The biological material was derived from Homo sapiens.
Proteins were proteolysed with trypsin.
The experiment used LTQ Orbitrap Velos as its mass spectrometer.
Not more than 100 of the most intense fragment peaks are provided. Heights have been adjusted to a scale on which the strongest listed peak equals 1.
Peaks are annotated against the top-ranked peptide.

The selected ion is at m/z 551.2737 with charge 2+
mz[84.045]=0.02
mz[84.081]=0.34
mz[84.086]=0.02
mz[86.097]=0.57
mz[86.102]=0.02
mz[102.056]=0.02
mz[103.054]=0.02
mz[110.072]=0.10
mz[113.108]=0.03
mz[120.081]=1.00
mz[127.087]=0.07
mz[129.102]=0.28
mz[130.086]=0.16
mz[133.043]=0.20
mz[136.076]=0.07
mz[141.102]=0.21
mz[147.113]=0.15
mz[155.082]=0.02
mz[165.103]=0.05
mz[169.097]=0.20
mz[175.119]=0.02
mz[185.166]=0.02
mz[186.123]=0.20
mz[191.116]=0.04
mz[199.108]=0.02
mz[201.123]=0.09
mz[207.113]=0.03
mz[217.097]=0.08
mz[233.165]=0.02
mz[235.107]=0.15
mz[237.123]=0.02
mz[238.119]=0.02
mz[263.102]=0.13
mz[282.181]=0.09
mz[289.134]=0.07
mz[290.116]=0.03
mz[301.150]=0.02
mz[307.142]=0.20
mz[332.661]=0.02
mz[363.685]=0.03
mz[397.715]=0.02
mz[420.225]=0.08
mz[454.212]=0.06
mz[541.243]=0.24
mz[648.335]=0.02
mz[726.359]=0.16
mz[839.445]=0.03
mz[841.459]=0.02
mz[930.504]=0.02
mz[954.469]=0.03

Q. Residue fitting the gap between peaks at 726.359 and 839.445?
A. gap=113.086; residue=leucine or isoleucine (L/I); residue mass=113.084

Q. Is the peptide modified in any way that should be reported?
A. Yes, it bears carbamidomethylation on K4 and carbamidomethylation on C7.

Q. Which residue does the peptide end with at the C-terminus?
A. Lysine, symbol K.

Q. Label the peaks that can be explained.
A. 147.113: y1; 307.142: y2; 454.212: y3; 541.243: y4; 726.359: y5; 363.685: y5 2+; 839.445: y6; 420.225: y6 2+; 954.469: y7; 263.102: b2; 648.335: b5; 129.102: y1-H2O; 130.086: y1-NH3; 289.134: y2-H2O; 290.116: y2-NH3; 235.107: a2; 84.081: immonium K-NH3; 86.097: immonium L/I; 120.081: immonium F; 133.043: immonium C(cam)

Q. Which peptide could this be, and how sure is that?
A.
1) FDIK[Carbamidomethyl]SFC[Carbamidomethyl]K, probability 90%

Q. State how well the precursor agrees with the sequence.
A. The theoretical value, m/z 551.2735, yields a relative error of +0.3 ppm.

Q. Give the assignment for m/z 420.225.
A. The ion observed at m/z 420.225 is y6 2+. It represents the last 6 residues (IKSFCK), charge 2+.